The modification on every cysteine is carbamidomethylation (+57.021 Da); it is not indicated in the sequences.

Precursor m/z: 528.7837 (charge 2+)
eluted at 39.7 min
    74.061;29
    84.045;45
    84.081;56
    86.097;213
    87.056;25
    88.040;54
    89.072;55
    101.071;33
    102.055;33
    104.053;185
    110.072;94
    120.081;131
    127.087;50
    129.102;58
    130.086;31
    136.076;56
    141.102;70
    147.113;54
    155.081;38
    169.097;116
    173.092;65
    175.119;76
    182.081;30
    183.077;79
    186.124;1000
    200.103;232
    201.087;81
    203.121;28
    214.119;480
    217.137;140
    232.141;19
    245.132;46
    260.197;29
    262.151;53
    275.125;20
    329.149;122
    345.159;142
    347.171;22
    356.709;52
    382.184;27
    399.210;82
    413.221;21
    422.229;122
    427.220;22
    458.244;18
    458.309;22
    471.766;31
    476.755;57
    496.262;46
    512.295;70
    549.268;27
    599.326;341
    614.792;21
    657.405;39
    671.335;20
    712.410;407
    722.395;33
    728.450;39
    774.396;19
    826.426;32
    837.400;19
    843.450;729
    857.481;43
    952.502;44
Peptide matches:
#1 NVMLSLHSR, 99%
Modifications: none
Molecular formula: C44H77N15O13S
Monoisotopic mass: 1055.5546 Da
Precursor error: -1.7 ppm
Explained intensity: 68%
Backbone bonds with an ion: 8 of 8
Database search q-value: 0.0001
Protein: DNA gyrase subunit B (gyrB, A0ABX6EFU8)
Residues: 606-614
Residues the ladder does not order: none
Explained peaks:
  86.097 immonium L/I
  87.056 a1
  104.053 immonium M
  110.072 immonium H
  175.119 y1
  186.124 a2
  214.119 b2
  217.137 internal-ML-CO
  245.132 internal-ML
  262.151 y2
  345.159 b3
  356.709 y6++
  382.184 y3-NH3
  399.210 y3
  413.221 y7-H2O++
  422.229 y7++
  458.244 b4
  471.766 y8++
  512.295 y4
  599.326 y5
  712.410 y6
  826.426 y7-NH3
  843.450 y7

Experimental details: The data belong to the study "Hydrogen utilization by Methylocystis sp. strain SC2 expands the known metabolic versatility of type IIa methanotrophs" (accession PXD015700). Sampled organism(s): Methylocystis hydrogenophila. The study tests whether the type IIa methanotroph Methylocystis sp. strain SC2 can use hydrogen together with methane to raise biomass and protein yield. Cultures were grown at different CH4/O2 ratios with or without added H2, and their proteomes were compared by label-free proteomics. The digesting enzyme was trypsin. Recorded on Q Exactive.